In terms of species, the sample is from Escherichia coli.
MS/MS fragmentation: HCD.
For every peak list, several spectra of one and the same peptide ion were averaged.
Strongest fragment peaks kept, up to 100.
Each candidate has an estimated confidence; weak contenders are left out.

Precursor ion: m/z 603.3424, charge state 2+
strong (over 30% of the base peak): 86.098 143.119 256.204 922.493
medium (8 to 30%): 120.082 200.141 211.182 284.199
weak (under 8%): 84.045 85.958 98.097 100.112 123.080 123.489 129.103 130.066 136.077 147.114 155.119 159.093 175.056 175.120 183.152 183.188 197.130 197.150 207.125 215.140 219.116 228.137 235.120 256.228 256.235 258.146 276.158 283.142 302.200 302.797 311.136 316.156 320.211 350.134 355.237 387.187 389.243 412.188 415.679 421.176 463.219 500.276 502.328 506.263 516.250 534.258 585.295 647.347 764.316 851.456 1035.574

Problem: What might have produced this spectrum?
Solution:
1) [Carbamidomethyl]-LIAFSDLLEK (prob. 99%)

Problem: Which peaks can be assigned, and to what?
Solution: 147.11 = y1, 276.16 = y2, 389.24 = y3, 502.33 = y4, 851.46 = y7, 922.49 = y8, 1035.57 = y9, 284.20 = b2, 355.24 = b3, 129.10 = y1-H2O, 258.15 = y2-H2O, 143.12 = a1, 256.20 = a2, 219.12 = internal AF, 316.16 = internal SDL, 350.13 = internal FSD, 421.18 = internal AFSD, 463.22 = internal FSDL, 84.05 = immonium E-H2O, 86.10 = immonium L/I, 120.08 = immonium F

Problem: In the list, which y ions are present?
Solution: y1, y2, y3, y4, y7, y8 and y9.